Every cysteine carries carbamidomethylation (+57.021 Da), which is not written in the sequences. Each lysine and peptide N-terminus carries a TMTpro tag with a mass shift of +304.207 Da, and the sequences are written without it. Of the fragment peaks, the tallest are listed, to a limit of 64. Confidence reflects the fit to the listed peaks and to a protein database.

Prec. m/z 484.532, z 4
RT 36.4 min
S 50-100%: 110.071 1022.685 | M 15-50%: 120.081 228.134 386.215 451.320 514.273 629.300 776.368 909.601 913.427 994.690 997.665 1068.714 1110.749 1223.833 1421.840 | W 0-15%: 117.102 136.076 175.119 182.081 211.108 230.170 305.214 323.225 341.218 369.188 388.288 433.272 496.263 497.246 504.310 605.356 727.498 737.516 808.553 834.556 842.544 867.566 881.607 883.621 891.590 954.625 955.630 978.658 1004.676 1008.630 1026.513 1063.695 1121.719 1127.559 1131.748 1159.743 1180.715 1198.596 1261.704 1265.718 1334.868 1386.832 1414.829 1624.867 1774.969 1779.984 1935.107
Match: KATLHFDQPNR 0.99
Modified residues: only the fixed ones | Formula: C74[13C]14H141N21[15N]4O23 | Monoisotopic mass: 1934.0983 Da | Matched intensity: 59% | Backbone bonds with an ion: 9 of 10 | From protein: RAB11-binding protein RELCH (Relch, A0A8I5ZRA1) | Organism: Rattus norvegicus | Residues the ladder does not order: P9-N10
Peak assignments:
imm. H	110.071
imm. F	120.081
y1	175.119
intact tag	305.214
y3-NH3	369.188
y3	386.215
y4-H2O	496.263
y4-NH3	497.246
y4	514.273
y5	629.300
b1	737.516
y6	776.368
b2	808.553
a3	881.607
b3-H2O	891.590
b3	909.601
y7	913.427
a4	994.690
b4-H2O	1004.676
b4	1022.685
y8	1026.513
y9	1127.559
a5	1131.748
b5	1159.743
y10	1198.596
b7	1421.840
prec	1935.107

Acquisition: The sample originates from Rattus norvegicus. The sample: material: hippocampus; time: young adult (8 weeks old at start); tmt mix: ethanol gavage and water gavage rats; fraction: 13. Digestion was done with trypsin. Data were collected on Q Exactive HF.